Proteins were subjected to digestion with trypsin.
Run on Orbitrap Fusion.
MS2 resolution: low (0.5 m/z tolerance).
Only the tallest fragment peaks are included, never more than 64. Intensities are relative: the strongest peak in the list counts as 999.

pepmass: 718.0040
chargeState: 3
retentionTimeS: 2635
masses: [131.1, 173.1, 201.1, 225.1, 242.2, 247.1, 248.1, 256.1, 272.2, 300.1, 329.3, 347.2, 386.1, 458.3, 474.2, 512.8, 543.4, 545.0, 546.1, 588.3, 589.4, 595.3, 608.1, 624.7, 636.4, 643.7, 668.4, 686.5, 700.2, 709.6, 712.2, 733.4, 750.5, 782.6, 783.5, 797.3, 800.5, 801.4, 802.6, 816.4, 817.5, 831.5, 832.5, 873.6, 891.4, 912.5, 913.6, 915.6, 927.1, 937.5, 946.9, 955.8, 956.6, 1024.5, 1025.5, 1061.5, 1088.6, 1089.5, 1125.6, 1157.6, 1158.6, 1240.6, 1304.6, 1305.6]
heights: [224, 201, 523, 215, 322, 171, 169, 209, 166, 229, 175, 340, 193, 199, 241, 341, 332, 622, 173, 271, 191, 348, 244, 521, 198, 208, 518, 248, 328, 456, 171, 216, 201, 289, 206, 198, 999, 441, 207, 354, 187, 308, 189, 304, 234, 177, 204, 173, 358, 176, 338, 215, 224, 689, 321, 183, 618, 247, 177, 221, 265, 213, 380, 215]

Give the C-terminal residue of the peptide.
That is arginine (R).

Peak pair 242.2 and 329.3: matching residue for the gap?
The match is serine (S): gap 87.1, residue mass 87.0.

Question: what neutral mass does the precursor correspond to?
With 1.00728 as the proton mass, (m/z − 1.00728) × 3 = 2150.990 Da.

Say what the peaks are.
b2 242.2
b3 329.3
y10++ 545.0
b5 588.3
y11++ 595.3
y6 668.4
y13++ 709.6
prec-H2O+++ 712.2
y7 797.3
b7-NH3 831.5
y16++ 912.5
y17++ 955.8
y10 1088.6
y10 M+1 1089.5
y12 1304.6
y12 M+1 1305.6

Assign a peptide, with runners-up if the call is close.
LQSC(cam)VFLDTPGHEAFGAM(ox)R, probability 0.99